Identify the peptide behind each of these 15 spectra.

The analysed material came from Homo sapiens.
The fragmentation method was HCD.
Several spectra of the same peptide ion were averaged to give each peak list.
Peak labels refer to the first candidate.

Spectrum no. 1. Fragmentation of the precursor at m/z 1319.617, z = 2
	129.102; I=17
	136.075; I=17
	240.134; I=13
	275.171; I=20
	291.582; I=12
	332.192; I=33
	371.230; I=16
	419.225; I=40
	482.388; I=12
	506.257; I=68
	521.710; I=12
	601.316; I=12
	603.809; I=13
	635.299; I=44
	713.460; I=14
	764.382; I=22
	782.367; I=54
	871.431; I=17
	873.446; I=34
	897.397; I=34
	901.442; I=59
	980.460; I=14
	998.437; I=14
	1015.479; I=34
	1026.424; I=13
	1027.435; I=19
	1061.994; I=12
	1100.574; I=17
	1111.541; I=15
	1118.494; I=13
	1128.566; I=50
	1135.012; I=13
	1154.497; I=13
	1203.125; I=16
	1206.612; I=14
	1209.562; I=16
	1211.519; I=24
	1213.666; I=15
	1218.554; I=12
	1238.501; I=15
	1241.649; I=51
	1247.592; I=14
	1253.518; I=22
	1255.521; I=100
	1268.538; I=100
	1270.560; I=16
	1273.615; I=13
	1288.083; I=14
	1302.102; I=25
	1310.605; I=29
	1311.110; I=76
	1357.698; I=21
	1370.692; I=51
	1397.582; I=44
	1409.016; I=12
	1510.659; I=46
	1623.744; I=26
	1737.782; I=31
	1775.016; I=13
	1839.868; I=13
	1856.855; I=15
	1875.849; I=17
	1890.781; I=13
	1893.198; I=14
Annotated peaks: 275.171 -> y3 +AGK | 332.192 -> y4 +G | 419.225 -> y5 +S | 506.257 -> y6 +S | 635.299 -> y7 +E | 782.367 -> y8 +F | 897.397 -> y9 +D | 1026.424 -> y10 +E | 1154.497 -> y11 +Q | 1211.519 -> y12 +G | 1268.538 -> y13 +G | 1397.582 -> y14 +E | 1510.659 -> y15 +L | 1623.744 -> y16 +L | 1737.782 -> y17 +N | 371.230 -> b3 +KEI | 601.316 -> b5 +ET | 764.382 -> b6 +Y | 901.442 -> b7 +H | 1015.479 -> b8 +N | 1128.566 -> b9 +L | 1241.649 -> b10 +L | 1370.692 -> b11 +E | 871.431 -> b15(2+) | 1856.855 -> b16 +D | 129.102 -> y1-18 | 240.134 -> b2-18 | 1111.541 -> b9-17 | 873.446 -> a7 | 1100.574 -> a9 | 1213.666 -> a10 | 1310.605 -> precursor-18(2+) | 1311.110 -> precursor-17(2+) | 136.075 -> imm Y
Putative peptide: KEIETYHNLLEGGQEDFESSGAGK
ID confidence: 99%
Intensity explained: 69%; Protein: Keratin, type I cytoskeletal 9 (KRT9, P35527); Taxon: Homo sapiens; Order not shown by the fragments: K1-I3, E4-T5, A22-K24

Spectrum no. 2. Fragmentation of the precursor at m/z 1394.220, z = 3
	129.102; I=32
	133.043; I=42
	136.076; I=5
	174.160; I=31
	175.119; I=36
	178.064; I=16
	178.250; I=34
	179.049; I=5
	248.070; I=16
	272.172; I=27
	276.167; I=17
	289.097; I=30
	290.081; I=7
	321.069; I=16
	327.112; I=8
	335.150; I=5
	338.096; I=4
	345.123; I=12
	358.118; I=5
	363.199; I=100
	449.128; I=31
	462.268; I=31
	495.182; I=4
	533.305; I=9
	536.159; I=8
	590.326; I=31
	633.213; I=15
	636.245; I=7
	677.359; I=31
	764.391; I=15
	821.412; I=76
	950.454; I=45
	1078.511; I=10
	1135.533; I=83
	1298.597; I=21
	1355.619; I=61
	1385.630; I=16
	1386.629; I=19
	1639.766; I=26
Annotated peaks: 175.119 -> y1 +R | 276.167 -> y2 +T | 363.199 -> y3 +S | 462.268 -> y4 +V | 533.305 -> y5 +A | 590.326 -> y6 +G | 677.359 -> y7 +S | 764.391 -> y8 +S | 821.412 -> y9 +G | 950.454 -> y10 +E | 1078.511 -> y11 +Q | 1135.533 -> y12 +G | 1298.597 -> y13 +Y | 1355.619 -> y14 +G | 1639.766 -> y18 | 290.081 -> b2 +C[+57.0215]E | 133.043 -> a1 | 248.070 -> internal SC[+57.0215] | 289.097 -> internal C[+57.0215]Q | 321.069 -> internal C[+57.0215]C[+57.0215] | 327.112 -> internal PSC[+57.0215]-18 | 345.123 -> internal PSC[+57.0215] | 449.128 -> internal C[+57.0215]C[+57.0215]Q | 536.159 -> internal SC[+57.0215]C[+57.0215]Q | 636.245 -> internal PSC[+57.0215]YQ | 136.076 -> imm Y
Putative peptide: C[+57.0215]ETSC[+57.0215]C[+57.0215]QPSC[+57.0215]YQTSSC[+57.0215]GTGC[+57.0215]GIGGGIGYGQEGSSGAVSTR
ID confidence: 90%
Intensity explained: 78%; Protein: Keratin-associated protein 1-1 (KRTAP1-1, Q07627); Taxon: Homo sapiens; Order not shown by the fragments: C1-E2, T3-I22, G23-I26

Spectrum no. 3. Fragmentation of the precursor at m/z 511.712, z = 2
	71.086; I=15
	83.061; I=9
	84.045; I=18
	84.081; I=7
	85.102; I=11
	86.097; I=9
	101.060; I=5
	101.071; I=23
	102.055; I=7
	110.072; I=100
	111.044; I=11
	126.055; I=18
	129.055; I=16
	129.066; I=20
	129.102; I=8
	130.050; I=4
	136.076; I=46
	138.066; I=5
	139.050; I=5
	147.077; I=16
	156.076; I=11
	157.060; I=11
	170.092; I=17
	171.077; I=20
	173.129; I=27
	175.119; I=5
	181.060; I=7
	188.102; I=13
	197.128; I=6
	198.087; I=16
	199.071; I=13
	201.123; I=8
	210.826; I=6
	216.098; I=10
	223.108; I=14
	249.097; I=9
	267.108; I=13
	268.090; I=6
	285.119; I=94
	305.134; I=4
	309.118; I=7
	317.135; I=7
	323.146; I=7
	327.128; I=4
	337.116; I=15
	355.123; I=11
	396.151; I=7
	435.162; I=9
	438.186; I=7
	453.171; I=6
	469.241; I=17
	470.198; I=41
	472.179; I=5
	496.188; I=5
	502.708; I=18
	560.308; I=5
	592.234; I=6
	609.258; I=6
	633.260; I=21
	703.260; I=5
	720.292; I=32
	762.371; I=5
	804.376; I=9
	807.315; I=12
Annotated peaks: 285.119 -> y2 +HE | 470.198 -> y4 +GQ | 633.260 -> y5 +Y | 317.135 -> y5(2+) | 720.292 -> y6 +S | 807.315 -> y7 +S | 216.098 -> b2 +QS | 438.186 -> b8(2+) | 130.050 -> y1-18 | 267.108 -> y2-18 | 396.151 -> y3-17 | 453.171 -> y4-17 | 703.260 -> y6-17 | 198.087 -> b2-18 | 199.071 -> b2-17 | 592.234 -> b6-18 | 101.071 -> a1 | 188.102 -> a2 | 502.708 -> precursor-18(2+) | 323.146 -> internal GQH | 84.045 -> imm E-18 | 102.055 -> imm E | 110.072 -> imm H | 136.076 -> imm Y
Putative peptide: QSSSYGQHE
ID confidence: 99%
Intensity explained: 56%; Protein: Hornerin (HRNR, Q86YZ3); Taxon: Homo sapiens; Order not shown by the fragments: Q1-S2, G6-Q7

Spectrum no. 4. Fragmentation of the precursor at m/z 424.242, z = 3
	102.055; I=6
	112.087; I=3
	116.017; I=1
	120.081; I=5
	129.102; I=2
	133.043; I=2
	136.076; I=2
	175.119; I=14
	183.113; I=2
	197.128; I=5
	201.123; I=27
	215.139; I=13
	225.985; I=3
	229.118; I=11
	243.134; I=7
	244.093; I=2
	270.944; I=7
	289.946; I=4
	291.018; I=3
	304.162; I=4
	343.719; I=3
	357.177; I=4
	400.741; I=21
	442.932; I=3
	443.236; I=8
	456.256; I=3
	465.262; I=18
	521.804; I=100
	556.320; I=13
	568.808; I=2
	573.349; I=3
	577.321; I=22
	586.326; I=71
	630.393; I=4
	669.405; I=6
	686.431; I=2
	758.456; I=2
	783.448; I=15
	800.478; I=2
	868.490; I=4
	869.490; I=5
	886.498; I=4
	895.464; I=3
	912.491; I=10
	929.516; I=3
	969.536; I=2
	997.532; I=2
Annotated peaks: 175.119 -> y1 +R | 304.162 -> y2 +E | 573.349 -> y4 +IR | 686.431 -> y5 +L | 343.719 -> y5(2+) | 800.478 -> y6 +N | 400.741 -> y6(2+) | 929.516 -> y7 +E | 465.262 -> y7(2+) | 521.804 -> y8(2+) +L | 586.326 -> y9(2+) +E | 229.118 -> b2 +VE | 443.236 -> y3-17 | 556.320 -> y4-17 | 669.405 -> y5-17 | 783.448 -> y6-17 | 912.491 -> y7-17 | 456.256 -> y7-18(2+) | 577.321 -> y9-18(2+) | 201.123 -> a2 | 215.139 -> internal EL-28 | 243.134 -> internal EL | 244.093 -> internal EN | 357.177 -> internal LEN | 102.055 -> imm E | 112.087 -> imm R-17
Putative peptide: VELENLIRER
ID confidence: 99%
Intensity explained: 86%; Order not shown by the fragments: I7-R8

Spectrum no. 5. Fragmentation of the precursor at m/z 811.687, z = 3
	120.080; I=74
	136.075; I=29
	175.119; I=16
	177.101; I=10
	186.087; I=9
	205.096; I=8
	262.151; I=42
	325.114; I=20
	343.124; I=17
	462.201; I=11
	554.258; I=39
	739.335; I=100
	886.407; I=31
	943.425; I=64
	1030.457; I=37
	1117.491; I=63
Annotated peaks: 175.119 -> y1 +R | 262.151 -> y2 +S | 554.258 -> y4 +YE | 739.335 -> y6 +GQ | 943.425 -> y8 +GF | 1030.457 -> y9 +S | 1117.491 -> y10 +S | 343.124 -> b4-17 | 177.101 -> internal GF-28 | 186.087 -> internal GQ | 205.096 -> internal GF | 120.080 -> imm F | 136.075 -> imm Y
Putative peptide: QSSGFGQHGTGSGQSSGFGQYESR
ID confidence: 90%
Intensity explained: 89%; Protein: Filaggrin-2 (FLG2, Q5D862); Taxon: Homo sapiens; Order not shown by the fragments: Q1-Q14, G17-F18, G19-Q20, Y21-E22

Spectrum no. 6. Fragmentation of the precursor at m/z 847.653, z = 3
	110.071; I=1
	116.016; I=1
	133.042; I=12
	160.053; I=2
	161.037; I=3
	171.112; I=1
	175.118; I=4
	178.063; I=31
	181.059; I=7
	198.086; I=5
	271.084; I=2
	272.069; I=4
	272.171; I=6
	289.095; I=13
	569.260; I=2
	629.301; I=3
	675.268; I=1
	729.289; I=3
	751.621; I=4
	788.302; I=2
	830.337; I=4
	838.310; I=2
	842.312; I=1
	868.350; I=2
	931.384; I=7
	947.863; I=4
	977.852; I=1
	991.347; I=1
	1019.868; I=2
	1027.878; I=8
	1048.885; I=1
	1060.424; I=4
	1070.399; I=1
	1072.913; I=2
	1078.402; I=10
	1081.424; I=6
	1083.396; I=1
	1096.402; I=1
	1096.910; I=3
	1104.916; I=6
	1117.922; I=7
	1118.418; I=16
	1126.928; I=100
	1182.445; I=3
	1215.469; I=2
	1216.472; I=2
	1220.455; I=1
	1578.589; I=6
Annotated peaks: 175.118 -> y1 +R | 272.171 -> y2 +P | 569.260 -> y4 +C[+57.0215]H | 729.289 -> y5 +C[+57.0215] | 830.337 -> y6 +T | 931.384 -> y7 +T | 1220.455 -> y9 +C[+57.0215]E | 1578.589 -> y12 +PTC[+57.0215] | 947.863 -> y14(2+) +C[+57.0215]R | 1027.878 -> y15(2+) +C[+57.0215] | 1078.402 -> y16(2+) +T | 1126.928 -> y17(2+) +P | 751.621 -> y17(3+) | 289.095 -> b2 +C[+57.0215]Q | 1117.922 -> y17-18(2+) | 1118.418 -> y17-17(2+) | 1182.445 -> y18-17(2+) | 271.084 -> b2-18 | 272.069 -> b2-17 | 133.042 -> a1 | 675.268 -> internal PTC[+57.0215]C[+57.0215]R | 110.071 -> imm H
Putative peptide: C[+57.0215]QPTC[+57.0215]C[+57.0215]RPTC[+57.0215]C[+57.0215]ETTC[+57.0215]C[+57.0215]HPR
ID confidence: 99%
Intensity explained: 70%; Protein: Keratin-associated protein 4-7 (KRTAP4-7, Q9BYR0); Taxon: Homo sapiens; Order not shown by the fragments: C1-Q2, C6-R7, P8-C10, C11-E12, C16-H17

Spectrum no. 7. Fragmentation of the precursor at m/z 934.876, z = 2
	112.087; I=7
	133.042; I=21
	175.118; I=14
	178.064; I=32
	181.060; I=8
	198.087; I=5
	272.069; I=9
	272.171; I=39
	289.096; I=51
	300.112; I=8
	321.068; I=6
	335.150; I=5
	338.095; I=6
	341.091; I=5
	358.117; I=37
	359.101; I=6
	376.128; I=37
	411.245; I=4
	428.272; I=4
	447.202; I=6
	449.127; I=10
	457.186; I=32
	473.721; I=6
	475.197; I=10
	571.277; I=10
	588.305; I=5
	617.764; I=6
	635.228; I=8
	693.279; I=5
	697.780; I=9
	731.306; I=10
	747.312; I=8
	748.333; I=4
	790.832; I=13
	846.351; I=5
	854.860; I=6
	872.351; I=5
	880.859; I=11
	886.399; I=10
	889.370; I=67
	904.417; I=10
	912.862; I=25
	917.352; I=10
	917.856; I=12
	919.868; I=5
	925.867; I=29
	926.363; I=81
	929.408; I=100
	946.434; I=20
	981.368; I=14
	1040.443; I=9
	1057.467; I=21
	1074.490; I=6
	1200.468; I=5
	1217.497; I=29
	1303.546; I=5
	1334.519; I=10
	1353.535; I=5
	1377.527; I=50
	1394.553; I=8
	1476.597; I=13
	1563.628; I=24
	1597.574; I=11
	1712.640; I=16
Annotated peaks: 175.118 -> y1 +R | 272.171 -> y2 +P | 428.272 -> y3 +R | 588.305 -> y4 +C[+57.0215] | 748.333 -> y5 +C[+57.0215] | 946.434 -> y7 +PT | 473.721 -> y7(2+) | 1074.490 -> y8 +Q | 617.764 -> y9(2+) +C[+57.0215] | 1394.553 -> y10 +C[+57.0215] | 697.780 -> y10(2+) | 747.312 -> y11(2+) +V | 790.832 -> y12(2+) +S | 854.860 -> y13(2+) +Q | 289.096 -> b2 +C[+57.0215]Q | 376.128 -> b3 +S | 475.197 -> b4 +V | 635.228 -> b5 +C[+57.0215] | 1597.574 -> b12 | 411.245 -> y3-17 | 571.277 -> y4-17 | 731.306 -> y5-17 | 929.408 -> y7-17 | 1057.467 -> y8-17 | 1217.497 -> y9-17 | 1377.527 -> y10-17 | 1476.597 -> y11-17 | 1563.628 -> y12-17 | 846.351 -> y13-17(2+) | 272.069 -> b2-17 | 358.117 -> b3-18 | 359.101 -> b3-17 | 457.186 -> b4-18 | 133.042 -> a1 | 447.202 -> a4 | 925.867 -> precursor-18(2+) | 926.363 -> precursor-17(2+) | 321.068 -> internal C[+57.0215]C[+57.0215] | 449.127 -> internal C[+57.0215]C[+57.0215]Q | 112.087 -> imm R-17
Putative peptide: C[+57.0215]QSVC[+57.0215]C[+57.0215]QPTC[+57.0215]C[+57.0215]RPR
ID confidence: 99%
Intensity explained: 73%; Protein: Keratin-associated protein 4-11 (KRTAP4-11, Q9BYQ6); Taxon: Homo sapiens; Order not shown by the fragments: P8-T9

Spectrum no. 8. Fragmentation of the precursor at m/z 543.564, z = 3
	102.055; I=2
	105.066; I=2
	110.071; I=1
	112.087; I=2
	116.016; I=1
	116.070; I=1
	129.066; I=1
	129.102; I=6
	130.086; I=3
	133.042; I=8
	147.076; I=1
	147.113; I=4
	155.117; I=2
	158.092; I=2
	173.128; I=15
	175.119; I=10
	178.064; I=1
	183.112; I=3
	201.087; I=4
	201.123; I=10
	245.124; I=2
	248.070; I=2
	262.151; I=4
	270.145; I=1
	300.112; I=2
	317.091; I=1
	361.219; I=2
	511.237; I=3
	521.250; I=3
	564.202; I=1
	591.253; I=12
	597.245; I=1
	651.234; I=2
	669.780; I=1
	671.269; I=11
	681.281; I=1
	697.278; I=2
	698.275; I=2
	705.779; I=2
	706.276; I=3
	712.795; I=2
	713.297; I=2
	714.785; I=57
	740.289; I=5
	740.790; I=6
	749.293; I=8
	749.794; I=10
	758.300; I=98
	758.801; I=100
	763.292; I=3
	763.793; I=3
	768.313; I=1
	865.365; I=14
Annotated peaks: 175.119 -> y1 +R | 262.151 -> y2 +S | 361.219 -> y3 +V | 521.250 -> y4 +C[+57.0215] | 681.281 -> y5 +C[+57.0215] | 768.313 -> y6 +S | 865.365 -> y7 +P | 511.237 -> y8(2+) +R | 591.253 -> y9(2+) +C[+57.0215] | 671.269 -> y10(2+) +C[+57.0215] | 714.785 -> y11(2+) +S | 758.300 -> y12(2+) +S | 201.123 -> b2 +IS | 158.092 -> y1-17 | 245.124 -> y2-17 | 705.779 -> y11-18(2+) | 706.276 -> y11-17(2+) | 749.293 -> y12-18(2+) | 183.112 -> b2-18 | 270.145 -> b3-18 | 173.128 -> a2 | 248.070 -> internal SC[+57.0215] | 564.202 -> internal SC[+57.0215]C[+57.0215]R | 112.087 -> imm R-17 | 133.042 -> imm C(cam) | 749.794 -> y12-18(2+)+i | 758.801 -> y12(2+)+i
Putative peptide: ISSC[+57.0215]C[+57.0215]RPSC[+57.0215]C[+57.0215]VSR
ID confidence: 99%
Intensity explained: 86%; Protein: Keratin-associated protein 4-6 (KRTAP4-6, Q9BYQ5); Taxon: Homo sapiens; Order not shown by the fragments: none

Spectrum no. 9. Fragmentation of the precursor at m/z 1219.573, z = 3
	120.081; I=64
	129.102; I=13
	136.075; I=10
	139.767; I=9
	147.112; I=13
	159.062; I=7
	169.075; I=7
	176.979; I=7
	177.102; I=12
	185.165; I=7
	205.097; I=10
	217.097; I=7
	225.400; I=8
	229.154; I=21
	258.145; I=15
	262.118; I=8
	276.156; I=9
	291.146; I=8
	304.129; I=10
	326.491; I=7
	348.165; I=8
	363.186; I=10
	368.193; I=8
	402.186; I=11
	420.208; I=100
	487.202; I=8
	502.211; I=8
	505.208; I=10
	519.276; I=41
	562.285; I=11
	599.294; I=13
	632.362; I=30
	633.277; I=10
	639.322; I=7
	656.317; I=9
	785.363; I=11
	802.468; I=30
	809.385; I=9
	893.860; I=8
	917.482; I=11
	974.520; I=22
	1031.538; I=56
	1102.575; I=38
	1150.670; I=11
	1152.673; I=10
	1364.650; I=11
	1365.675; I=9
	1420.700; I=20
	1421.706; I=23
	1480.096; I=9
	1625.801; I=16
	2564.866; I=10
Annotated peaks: 147.112 -> y1 +K | 276.156 -> y2 +E | 363.186 -> y3 +S | 420.208 -> y4 +G | 519.276 -> y5 +V | 632.362 -> y6 +L | 802.468 -> y8 +GL | 917.482 -> y9 +D | 974.520 -> y10 +G | 1031.538 -> y11 +G | 1102.575 -> y12 +A | 1420.700 -> y16 | 129.102 -> y1-18 | 258.145 -> y2-18 | 304.129 -> b3-18 | 505.208 -> b6-18 | 177.102 -> internal FG-28 | 205.097 -> internal FG | 262.118 -> internal GFG | 120.081 -> imm F | 136.075 -> imm Y | 1421.706 -> y16+i
Putative peptide: SSFGSGFGGGYGGGLGAGFGGGLGAGFGGGFAGGDGLLVGSEK
ID confidence: 90%
Intensity explained: 66%; Protein: Keratin, type I cytoskeletal 16 (KRT16, P08779); Taxon: Homo sapiens; Order not shown by the fragments: S1-F27, G28-F31, G36-L37

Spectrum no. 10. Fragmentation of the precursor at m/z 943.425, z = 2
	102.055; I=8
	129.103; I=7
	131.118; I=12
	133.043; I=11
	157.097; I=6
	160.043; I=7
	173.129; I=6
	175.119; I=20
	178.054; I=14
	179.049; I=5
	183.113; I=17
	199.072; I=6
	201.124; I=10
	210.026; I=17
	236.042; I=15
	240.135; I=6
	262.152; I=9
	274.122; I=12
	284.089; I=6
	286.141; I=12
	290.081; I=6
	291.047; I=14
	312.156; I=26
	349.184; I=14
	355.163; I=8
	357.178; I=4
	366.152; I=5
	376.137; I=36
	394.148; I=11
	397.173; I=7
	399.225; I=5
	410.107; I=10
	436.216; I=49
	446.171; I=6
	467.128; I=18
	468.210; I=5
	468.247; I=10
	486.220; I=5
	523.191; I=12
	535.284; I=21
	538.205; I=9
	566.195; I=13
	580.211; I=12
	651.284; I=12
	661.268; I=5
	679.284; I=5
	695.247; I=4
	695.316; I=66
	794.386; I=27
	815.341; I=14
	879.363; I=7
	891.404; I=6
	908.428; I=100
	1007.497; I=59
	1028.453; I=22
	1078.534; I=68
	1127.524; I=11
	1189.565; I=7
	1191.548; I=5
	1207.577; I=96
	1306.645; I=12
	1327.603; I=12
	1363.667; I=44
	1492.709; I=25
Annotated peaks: 175.119 -> y1 +R | 1007.497 -> y8 | 1078.534 -> y9 +A | 1207.577 -> y10 +E | 1306.645 -> y11 +V | 1363.667 -> y12 +G | 523.191 -> b4 | 580.211 -> b5 +G | 679.284 -> b6 +V | 879.363 -> b8 +EA | 1189.565 -> y10-18 | 661.268 -> b6-18 | 286.141 -> internal GVE | 357.178 -> internal GVEA | 102.055 -> imm E | 133.043 -> imm C(cam)
Putative peptide: QAC[+57.0215]YGVEALTESELC[+57.0215]R
ID confidence: 90%
Intensity explained: 34%; Protein: Little elongation complex subunit 2 (ICE2, Q659A1); Taxon: Homo sapiens; Order not shown by the fragments: Q1-Y4, L9-C15

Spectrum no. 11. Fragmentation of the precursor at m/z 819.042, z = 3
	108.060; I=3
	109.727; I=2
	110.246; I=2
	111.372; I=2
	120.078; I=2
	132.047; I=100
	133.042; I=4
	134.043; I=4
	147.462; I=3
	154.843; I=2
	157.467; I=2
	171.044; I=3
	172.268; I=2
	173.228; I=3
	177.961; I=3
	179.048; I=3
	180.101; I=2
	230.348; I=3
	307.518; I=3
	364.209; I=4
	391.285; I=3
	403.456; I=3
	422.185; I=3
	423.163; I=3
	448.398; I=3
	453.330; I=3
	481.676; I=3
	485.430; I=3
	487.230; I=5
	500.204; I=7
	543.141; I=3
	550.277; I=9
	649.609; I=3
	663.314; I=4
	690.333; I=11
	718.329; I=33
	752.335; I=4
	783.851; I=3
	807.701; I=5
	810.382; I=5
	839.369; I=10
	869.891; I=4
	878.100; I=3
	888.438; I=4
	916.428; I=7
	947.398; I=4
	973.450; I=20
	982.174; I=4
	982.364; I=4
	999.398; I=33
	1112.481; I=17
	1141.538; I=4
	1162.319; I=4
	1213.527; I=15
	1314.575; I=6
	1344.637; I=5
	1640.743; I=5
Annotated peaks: 422.185 -> y3 +SC[+57.0215]R | 550.277 -> y4 +K | 752.335 -> y6 +SD | 839.369 -> y7 +S | 999.398 -> y8 +C[+57.0215] | 500.204 -> y8(2+) | 1112.481 -> y9 +I | 1213.527 -> y10 +T | 1314.575 -> y11 +T | 1640.743 -> y15 | 718.329 -> b7 | 916.428 -> b9 +PT | 973.450 -> b10 +G | 487.230 -> b10(2+) | 1141.538 -> b12 +PA | 982.364 -> y8-17 | 663.314 -> b14-18(2+) | 690.333 -> a7 | 888.438 -> a9 | 133.042 -> imm C(cam)
Putative peptide: ASRGC[+57.0215]SVPTGPATTIC[+57.0215]SSDKSC[+57.0215]R
ID confidence: 99%
Intensity explained: 49%; Protein: Keratin-associated protein 3-3 (KRTAP3-3, Q9BYR6); Taxon: Homo sapiens; Order not shown by the fragments: A1-V7, P11-A12, S18-D19, S21-R23

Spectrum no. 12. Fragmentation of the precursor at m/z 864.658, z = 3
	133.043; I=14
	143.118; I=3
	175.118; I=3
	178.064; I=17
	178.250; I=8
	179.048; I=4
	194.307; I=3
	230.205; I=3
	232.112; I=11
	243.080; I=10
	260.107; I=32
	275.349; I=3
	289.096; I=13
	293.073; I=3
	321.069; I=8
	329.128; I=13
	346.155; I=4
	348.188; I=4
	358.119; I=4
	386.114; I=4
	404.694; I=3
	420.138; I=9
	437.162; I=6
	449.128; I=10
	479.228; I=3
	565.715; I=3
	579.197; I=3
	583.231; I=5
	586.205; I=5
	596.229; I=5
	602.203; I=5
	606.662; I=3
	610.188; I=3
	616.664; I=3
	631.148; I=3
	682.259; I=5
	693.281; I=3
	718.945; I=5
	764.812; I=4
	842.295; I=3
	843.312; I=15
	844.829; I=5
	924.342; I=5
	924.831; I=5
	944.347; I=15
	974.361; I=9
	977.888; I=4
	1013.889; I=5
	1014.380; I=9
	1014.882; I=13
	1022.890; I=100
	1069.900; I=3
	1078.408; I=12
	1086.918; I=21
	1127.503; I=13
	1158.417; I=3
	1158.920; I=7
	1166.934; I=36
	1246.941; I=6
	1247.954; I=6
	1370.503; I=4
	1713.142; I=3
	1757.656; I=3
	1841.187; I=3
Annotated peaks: 175.118 -> y1 +R | 596.229 -> y4 +TC[+57.0215]C[+57.0215] | 1370.503 -> y10 | 974.361 -> y14(2+) | 1022.890 -> y15(2+) +P | 1086.918 -> y16(2+) +Q | 1166.934 -> y17(2+) +C[+57.0215] | 1246.941 -> y18(2+) +C[+57.0215] | 260.107 -> b2 +VC[+57.0215] | 420.138 -> b3 +C[+57.0215] | 579.197 -> y4-17 | 1013.889 -> y15-18(2+) | 1014.380 -> y15-17(2+) | 1078.408 -> y16-17(2+) | 1158.417 -> y17-17(2+) | 232.112 -> a2 | 289.096 -> internal C[+57.0215]Q | 293.073 -> internal C[+57.0215]C[+57.0215]-28 | 321.069 -> internal C[+57.0215]C[+57.0215] | 449.128 -> internal C[+57.0215]C[+57.0215]Q | 133.043 -> imm C(cam) | 1014.882 -> y15-17(2+)+i | 1158.920 -> y17-17(2+)+i
Putative peptide: VC[+57.0215]C[+57.0215]QPTC[+57.0215]C[+57.0215]RPQC[+57.0215]C[+57.0215]QTTC[+57.0215]C[+57.0215]R
ID confidence: 90%
Intensity explained: 60%; Protein: Keratin-associated protein 4-4 (KRTAP4-4, Q9BYR3); Taxon: Homo sapiens; Order not shown by the fragments: T6-R9, P10-T15, T16-C18

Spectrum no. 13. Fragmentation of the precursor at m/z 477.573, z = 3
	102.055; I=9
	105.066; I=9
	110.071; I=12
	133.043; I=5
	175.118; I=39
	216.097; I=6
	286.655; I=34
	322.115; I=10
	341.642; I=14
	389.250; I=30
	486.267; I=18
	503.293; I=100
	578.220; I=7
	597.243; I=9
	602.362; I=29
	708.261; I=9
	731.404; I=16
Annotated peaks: 389.250 -> y3 +RLT | 503.293 -> y4 +N | 602.362 -> y5 +V | 731.404 -> y6 +E | 102.055 -> y1-18 | 486.267 -> y4-17 | 341.642 -> b6-18(2+)
Putative peptide: [+42.0106]-MSRGPEEVNRLT
ID confidence: 90%
Intensity explained: 61%; Protein: BAR/IMD domain-containing adapter protein 2-like 1 (BAIAP2L1, Q9UHR4); Taxon: Homo sapiens; Order not shown by the fragments: M1-E6, R10-T12

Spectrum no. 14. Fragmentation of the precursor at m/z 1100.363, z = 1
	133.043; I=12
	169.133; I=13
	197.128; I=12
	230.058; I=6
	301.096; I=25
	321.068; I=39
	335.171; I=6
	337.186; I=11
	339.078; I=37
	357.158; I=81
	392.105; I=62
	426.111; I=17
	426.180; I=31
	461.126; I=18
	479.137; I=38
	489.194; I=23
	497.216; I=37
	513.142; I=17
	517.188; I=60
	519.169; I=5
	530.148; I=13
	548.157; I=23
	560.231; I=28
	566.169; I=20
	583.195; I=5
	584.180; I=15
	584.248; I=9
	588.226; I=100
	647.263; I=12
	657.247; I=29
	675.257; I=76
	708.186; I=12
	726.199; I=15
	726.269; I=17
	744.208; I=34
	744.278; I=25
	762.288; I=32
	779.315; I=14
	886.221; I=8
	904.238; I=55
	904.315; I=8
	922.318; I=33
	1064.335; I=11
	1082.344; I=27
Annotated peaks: 339.078 -> y2 +C[+57.0215]C[+57.0215] | 426.111 -> y3 +S | 513.142 -> y4 +S | 584.180 -> y5 +A | 744.208 -> y6 +C[+57.0215] | 904.238 -> y7 +C[+57.0215] | 197.128 -> b2 +PV | 357.158 -> b3 +C[+57.0215] | 517.188 -> b4 +C[+57.0215] | 588.226 -> b5 +A | 675.257 -> b6 +S | 762.288 -> b7 +S | 922.318 -> b8 +C[+57.0215] | 321.068 -> y2-18 | 566.169 -> y5-18 | 726.199 -> y6-18 | 886.221 -> y7-18 | 657.247 -> b6-18 | 744.278 -> b7-18 | 904.315 -> b8-18 | 169.133 -> a2 | 489.194 -> a4 | 560.231 -> a5 | 647.263 -> a6 | 1082.344 -> precursor-18 | 392.105 -> internal C[+57.0215]C[+57.0215]A | 479.137 -> internal C[+57.0215]C[+57.0215]AS | 133.043 -> imm C(cam)
Putative peptide: PVC[+57.0215]C[+57.0215]ASSC[+57.0215]C[+57.0215]
ID confidence: 99%
Intensity explained: 79%; Protein: Keratin-associated protein 4-8 (KRTAP4-8, Q9BYQ9); Taxon: Homo sapiens; Order not shown by the fragments: P1-V2

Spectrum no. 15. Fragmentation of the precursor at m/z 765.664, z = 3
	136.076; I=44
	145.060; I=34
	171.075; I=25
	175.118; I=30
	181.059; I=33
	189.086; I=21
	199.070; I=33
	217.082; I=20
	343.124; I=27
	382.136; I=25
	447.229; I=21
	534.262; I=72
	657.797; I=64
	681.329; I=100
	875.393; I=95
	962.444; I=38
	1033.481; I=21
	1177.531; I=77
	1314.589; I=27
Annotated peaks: 175.118 -> y1 +R | 447.229 -> y4 +SQG | 534.262 -> y5 +S | 681.329 -> y6 +F | 962.444 -> y9 +SGH | 1033.481 -> y10 +A | 1177.531 -> y12 +GS | 1314.589 -> y13 +H | 657.797 -> y13(2+) | 217.082 -> b2 +ES | 199.070 -> b2-18 | 343.124 -> b4-18 | 189.086 -> a2 | 145.060 -> internal SG | 136.076 -> imm Y
Putative peptide: ESGSGQGYSQHGSASGHFSSQGR
ID confidence: 90%
Intensity explained: 78%; Protein: Hornerin (HRNR, Q86YZ3); Taxon: Homo sapiens; Order not shown by the fragments: E1-S2, G3-Q10, G12-S13, S15-H17, S20-G22